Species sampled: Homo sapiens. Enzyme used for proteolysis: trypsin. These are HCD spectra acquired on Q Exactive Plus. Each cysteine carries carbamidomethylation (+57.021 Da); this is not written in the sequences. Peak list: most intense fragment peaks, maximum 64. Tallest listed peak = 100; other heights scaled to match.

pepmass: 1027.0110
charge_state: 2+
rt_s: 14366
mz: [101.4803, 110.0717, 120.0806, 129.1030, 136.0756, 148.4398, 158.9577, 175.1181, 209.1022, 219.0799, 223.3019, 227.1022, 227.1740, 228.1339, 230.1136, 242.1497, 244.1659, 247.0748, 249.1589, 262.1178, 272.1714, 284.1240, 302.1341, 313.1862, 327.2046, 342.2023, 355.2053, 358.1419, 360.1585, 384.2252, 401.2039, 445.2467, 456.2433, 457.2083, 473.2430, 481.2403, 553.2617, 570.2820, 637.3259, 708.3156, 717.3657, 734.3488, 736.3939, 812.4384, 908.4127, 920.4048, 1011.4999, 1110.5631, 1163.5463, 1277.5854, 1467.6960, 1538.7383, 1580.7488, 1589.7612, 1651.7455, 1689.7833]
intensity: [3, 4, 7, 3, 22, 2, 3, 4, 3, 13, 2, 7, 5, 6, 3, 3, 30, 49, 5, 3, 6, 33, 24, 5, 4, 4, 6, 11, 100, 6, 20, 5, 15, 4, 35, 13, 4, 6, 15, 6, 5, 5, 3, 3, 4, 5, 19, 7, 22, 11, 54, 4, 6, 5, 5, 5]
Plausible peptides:
#1 DMIILPEMVGSMVGVYNGK | confident
Formula: C90H149N21O27S3
Theoretical neutral mass: 2052.0094 Da
Mass error: -0.9 ppm
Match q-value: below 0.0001
Species: Homo sapiens
Neutral mass: 2052.007 Da
Fragment ions: b3+ 360.1585; y14+ 1467.6960; b2+ 247.0748; b4+ 473.2430; immonium Y 136.0756; y10+ 1011.4999; y6+ 637.3259; a2+ 219.0799; y4+ 481.2403; int PEM 358.1419; y11+ 1110.5631; int PE 227.1022; a4+ 445.2467; int II 227.1740; y14++ 734.3488; int PEMV 457.2083; y7+ 736.3939; y1-H2O+ 129.1030